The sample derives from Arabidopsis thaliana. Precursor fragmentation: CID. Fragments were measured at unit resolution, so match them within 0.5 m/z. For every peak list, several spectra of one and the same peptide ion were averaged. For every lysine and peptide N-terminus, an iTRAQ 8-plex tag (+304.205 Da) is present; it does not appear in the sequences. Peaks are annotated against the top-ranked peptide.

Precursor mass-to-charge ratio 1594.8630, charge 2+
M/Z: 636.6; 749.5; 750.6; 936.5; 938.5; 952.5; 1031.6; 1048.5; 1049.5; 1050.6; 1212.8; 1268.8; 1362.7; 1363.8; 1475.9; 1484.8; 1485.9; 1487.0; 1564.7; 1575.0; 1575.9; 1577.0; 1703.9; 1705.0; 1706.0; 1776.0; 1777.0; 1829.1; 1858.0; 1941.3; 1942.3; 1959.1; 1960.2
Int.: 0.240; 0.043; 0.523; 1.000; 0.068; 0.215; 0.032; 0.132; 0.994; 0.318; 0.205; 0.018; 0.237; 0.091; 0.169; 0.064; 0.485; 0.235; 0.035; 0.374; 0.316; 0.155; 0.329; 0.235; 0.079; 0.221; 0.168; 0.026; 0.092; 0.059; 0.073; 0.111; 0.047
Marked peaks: 750.6 y4 | 952.5 y6 | 1212.8 y8 | 1485.9 y11 | 636.6 b3 | 936.5 b6 | 1049.5 b7 | 1362.7 b10 | 1475.9 b11 | 1575.0 b12 | 1703.9 b13 | 1048.5 y7-NH3 | 1031.6 b7-H2O | 1858.0 b15-H2O | 1959.1 b16-H2O | 1050.6 b7 isotope | 1363.8 b10 isotope | 1487.0 y11 isotope | 1575.9 b12 isotope | 1705.0 b13 isotope | 1960.2 b16-H2O isotope
Leading candidate: ALFANDLPSELVEATTFLSDAEVK
Conf.: highly likely, 90%
Mods: only the fixed ones
Theoretical neutral mass: 3187.7114 Da
Backbone bonds with an ion: 10 of 23
Protein match: Germin-like protein subfamily 3 member 3 (GER3, P94072)
Residues the ladder does not order: A1-F3, A4-D6, P8-E10, A14-T16, F17-L18, S19-D20, A21-K24